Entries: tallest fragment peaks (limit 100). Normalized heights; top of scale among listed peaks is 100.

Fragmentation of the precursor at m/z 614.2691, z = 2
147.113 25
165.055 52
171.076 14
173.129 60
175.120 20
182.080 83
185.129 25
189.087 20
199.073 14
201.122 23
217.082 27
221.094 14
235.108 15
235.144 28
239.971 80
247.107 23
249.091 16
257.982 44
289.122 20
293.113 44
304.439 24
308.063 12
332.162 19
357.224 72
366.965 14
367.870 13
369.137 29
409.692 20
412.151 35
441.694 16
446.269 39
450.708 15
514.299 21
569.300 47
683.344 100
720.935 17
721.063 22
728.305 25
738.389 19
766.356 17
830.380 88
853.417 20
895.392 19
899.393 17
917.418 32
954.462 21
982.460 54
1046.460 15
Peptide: SIRPDNM[Oxidation]SEY
ID confidence: confident
Modified residues: oxidation on M7 | Monoisotopic mass: 1226.5238 Da | Share of listed intensity explained: 44% | Measured neutral mass: 1226.524 Da | Peptide ends: one end was not made by the enzyme | Order not fixed by the main ion series: S1-I2, P4-D5
Fragment ions: 683.344 (b6); 830.380 (b7); 182.080 (y1); 357.224 (b3); 173.129 (a2); 982.460 (b9-CH4SO); 569.300 (b5); 293.113 (y2-H2O); 917.418 (b8); 201.122 (b2); 853.417 (b8-CH4SO); 899.393 (b8-H2O); 1046.460 (b9)

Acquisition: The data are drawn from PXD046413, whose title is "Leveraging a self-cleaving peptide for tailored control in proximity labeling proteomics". This sample is of Homo sapiens origin. The protease here was trypsin. The instrument used was Q Exactive HF. Fragment peaks have been charge-reduced to 1+ wherever their charge could be determined.